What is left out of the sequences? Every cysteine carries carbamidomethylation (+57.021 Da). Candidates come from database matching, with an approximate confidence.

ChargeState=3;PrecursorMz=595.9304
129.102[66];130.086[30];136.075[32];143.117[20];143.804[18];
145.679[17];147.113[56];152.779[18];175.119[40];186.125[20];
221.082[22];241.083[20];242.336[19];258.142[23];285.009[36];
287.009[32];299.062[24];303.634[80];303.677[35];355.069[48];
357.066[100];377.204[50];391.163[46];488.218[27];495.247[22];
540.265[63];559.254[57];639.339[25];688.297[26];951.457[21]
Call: KM[Oxidation]DPAEEDTNVYTEK (99%)
Molecular formula: C74H116N18O31S
Explained intensity: 46%
Bonds covered: 8 of 14
From protein: Syndecan-2 (SDC2, P34741)
Stretches of unproven order: K1-D3, E7-N10, T13-E14
Fragment annotation: 147.11 is y1 | 377.20 is y3 | 540.27 is y4 | 639.34 is y5 | 391.16 is b3 | 488.22 is b4 | 559.25 is b5 | 688.30 is b6 | 129.10 is y1-H2O | 130.09 is y1-NH3 | 258.14 is y2-H2O | 136.08 is imm(Y)

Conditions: The study's record names Caenorhabditis elegans and Homo sapiens. The digesting enzyme was trypsin. Instrument used: Q Exactive HF. Fragmentation used: HCD.